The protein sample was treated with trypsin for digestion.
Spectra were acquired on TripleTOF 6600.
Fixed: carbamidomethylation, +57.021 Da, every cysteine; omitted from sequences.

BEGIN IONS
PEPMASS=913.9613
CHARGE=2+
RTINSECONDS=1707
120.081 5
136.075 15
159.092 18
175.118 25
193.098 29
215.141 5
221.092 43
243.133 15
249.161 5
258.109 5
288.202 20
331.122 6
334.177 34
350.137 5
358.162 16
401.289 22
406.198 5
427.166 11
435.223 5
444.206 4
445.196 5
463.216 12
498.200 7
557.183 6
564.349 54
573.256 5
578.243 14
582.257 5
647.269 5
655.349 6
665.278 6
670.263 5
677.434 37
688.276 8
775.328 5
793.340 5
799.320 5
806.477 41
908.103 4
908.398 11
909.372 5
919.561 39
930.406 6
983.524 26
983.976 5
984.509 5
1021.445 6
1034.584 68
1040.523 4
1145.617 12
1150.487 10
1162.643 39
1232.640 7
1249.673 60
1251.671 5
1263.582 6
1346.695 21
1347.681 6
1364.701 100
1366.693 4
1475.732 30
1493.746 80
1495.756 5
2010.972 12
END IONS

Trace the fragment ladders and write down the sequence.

The 2+ precursor at m/z 913.9613 corresponds to a neutral mass of 1825.908 Da.

Beginning at water plus a proton (19.018), read the y ions from the C-terminus:
y1 175.118: +156.100 = R
y2 288.202: +113.084 = L/I
y3 401.289: +113.087 = L/I
y4 564.349: +163.060 = Y
y5 677.434: +113.085 = L/I
y6 806.477: +129.043 = E
y7 919.561: +113.084 = L/I
y8 1034.584: +115.023 = D
y9 1162.643: +128.059 = Q
y10 1249.673: +87.030 = S
y11 1364.701: +115.028 = D
y12 1493.746: +129.045 = E
Whole peptide (MH+) minus the last y ion: 333.17 = unidentified residues

b series from the N-terminal end, starting value H+ (1.007):
b2 221.092: +220.085 = possibly G + Y
b3 334.177: +113.085 = L/I
b4 463.216: +129.039 = E
b5 578.243: +115.027 = D
b6 665.278: +87.035 = S
b7 793.340: +128.062 = Q
b9 1021.445: +228.105 = possibly D + L/I, or E + V, or M + P, or N + N
b10 1150.487: +129.042 = E
b11 1263.582: +113.095 = L/I

From these steps alone: <220.085>LEDSQDLELYLLR. L stands for leucine or isoleucine, which have the same mass.

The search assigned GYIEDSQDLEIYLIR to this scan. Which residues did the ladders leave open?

GY weighs 220.085, for the gap of 220.085.
The peptide's calculated mass is 1825.910 Da.

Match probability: 99%
Fragment annotation: 136.075 -> imm. Y; 175.118 -> y1; 193.098 -> a2; 215.141 -> internal IE-CO; 221.092 -> b2; 243.133 -> internal IE; 288.202 -> y2; 331.122 -> internal DSQ; 334.177 -> b3; 358.162 -> internal IED; 401.289 -> y3; 406.198 -> internal YIE; 435.223 -> a4; 444.206 -> internal SQDL; 463.216 -> b4; 564.349 -> y4; 578.243 -> b5; 647.269 -> b6-H2O; 665.278 -> b6; 677.434 -> y5; 775.328 -> b7-H2O; 793.340 -> b7; 806.477 -> y6; 919.561 -> y7; 1021.445 -> b9; 1034.584 -> y8; 1145.617 -> y9-NH3; 1150.487 -> b10; 1162.643 -> y9; 1232.640 -> y10-NH3; 1249.673 -> y10; 1263.582 -> b11; 1346.695 -> y11-H2O; 1347.681 -> y11-NH3; 1364.701 -> y11; 1475.732 -> y12-H2O; 1493.746 -> y12